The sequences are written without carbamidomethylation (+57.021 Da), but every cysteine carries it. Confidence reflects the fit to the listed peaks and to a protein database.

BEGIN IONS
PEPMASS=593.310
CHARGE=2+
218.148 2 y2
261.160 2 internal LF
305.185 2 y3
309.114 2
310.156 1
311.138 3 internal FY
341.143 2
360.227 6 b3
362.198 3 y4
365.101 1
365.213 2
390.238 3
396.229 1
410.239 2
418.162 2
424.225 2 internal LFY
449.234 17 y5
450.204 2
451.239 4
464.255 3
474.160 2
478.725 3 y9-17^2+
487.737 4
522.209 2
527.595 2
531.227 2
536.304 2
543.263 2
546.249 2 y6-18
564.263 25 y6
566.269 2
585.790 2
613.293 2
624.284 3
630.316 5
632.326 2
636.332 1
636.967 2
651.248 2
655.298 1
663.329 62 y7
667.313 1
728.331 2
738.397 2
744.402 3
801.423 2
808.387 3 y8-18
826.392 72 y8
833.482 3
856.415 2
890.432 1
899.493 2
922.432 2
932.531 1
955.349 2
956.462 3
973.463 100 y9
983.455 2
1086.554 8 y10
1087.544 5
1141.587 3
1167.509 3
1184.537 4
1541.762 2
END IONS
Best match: VLFYVDSGSAK - very high
PTMs: none
Molecular formula: C55H84N12O17
Share of listed intensity explained: 75%
Stretches of unproven order: A10-K11

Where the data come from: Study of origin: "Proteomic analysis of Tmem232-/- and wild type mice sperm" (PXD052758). Species: Mus musculus. The sample: material: sperm from caudal epididymis; time: 8 weeks old; multiplexed genotypes: Tmem232 knockout and wild type. The protein sample was treated with trypsin for digestion. Data acquired on timsTOF Pro. Charge deconvolution was applied to those fragments whose charge was readable.